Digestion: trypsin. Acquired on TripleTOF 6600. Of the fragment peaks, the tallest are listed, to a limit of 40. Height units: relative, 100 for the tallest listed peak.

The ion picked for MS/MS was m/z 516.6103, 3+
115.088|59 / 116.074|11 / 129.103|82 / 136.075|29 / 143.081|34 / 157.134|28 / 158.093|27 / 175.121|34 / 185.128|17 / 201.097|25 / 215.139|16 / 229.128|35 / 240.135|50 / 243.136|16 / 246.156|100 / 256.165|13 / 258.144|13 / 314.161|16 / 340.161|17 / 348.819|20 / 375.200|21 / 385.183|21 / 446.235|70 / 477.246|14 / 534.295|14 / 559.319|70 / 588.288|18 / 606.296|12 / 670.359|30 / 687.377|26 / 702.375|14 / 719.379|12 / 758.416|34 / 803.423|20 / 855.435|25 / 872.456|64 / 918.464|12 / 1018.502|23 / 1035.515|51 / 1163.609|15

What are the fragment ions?
115.088 → a2
136.075 → imm Y
143.081 → b2
157.134 → internal AL-CO
158.093 → y1-NH3
175.121 → y1
185.128 → internal AL
229.128 → y2-NH3
240.135 → internal EK-H2O
246.156 → y2
256.165 → b3
258.144 → internal EK
375.200 → y3
446.235 → y4
477.246 → internal KYNA
534.295 → internal LEKY
559.319 → y5
687.377 → y6
758.416 → y7
855.435 → y8-NH3
872.456 → y8
1018.502 → y9-NH3
1035.515 → y9
1163.609 → y10

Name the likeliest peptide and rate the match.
{"AALEKYNAQLAEAR": "99%"}